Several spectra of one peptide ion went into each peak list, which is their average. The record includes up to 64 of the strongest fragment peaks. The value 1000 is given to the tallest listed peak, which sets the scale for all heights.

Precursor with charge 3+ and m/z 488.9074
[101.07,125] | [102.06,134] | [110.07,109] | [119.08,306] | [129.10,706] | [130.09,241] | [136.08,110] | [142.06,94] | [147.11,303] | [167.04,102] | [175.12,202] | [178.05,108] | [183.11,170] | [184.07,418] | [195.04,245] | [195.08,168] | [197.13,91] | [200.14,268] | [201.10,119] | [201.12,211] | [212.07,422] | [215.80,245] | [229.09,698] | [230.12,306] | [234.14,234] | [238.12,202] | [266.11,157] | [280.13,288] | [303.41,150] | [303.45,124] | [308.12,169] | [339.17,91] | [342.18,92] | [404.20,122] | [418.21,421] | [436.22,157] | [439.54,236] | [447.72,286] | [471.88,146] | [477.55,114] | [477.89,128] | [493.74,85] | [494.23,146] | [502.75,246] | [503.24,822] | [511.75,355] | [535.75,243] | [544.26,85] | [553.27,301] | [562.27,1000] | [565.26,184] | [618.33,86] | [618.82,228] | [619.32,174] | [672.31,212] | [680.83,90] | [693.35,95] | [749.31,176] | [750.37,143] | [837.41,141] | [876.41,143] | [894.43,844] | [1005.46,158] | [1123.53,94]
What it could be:
* NNITQGSGKEW[Oxidation]SK	very high
PTMs: oxidation on W11
Matched intensity: 54%
Bonds covered: 9 of 12
Peak labels: 147.11 (y1), 234.14 (y2), 436.22 (y3), 565.26 (y4), 837.41 (y7), 894.43 (y8), 447.72 (y8^2), 511.75 (y9^2), 1123.53 (y10), 562.27 (y10^2), 229.09 (b2), 342.18 (b3), 129.10 (y1-18), 130.09 (y1-17), 418.21 (y3-18), 1005.46 (y9-17), 502.75 (y9-18^2), 503.24 (y9-17^2), 212.07 (b2-17), 201.10 (a2), 230.12 (int(TQ)), 101.07 (Imm-Q), 102.06 (Imm-E)

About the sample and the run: The sample was prepared from Escherichia coli. The method of fragmentation was HCD.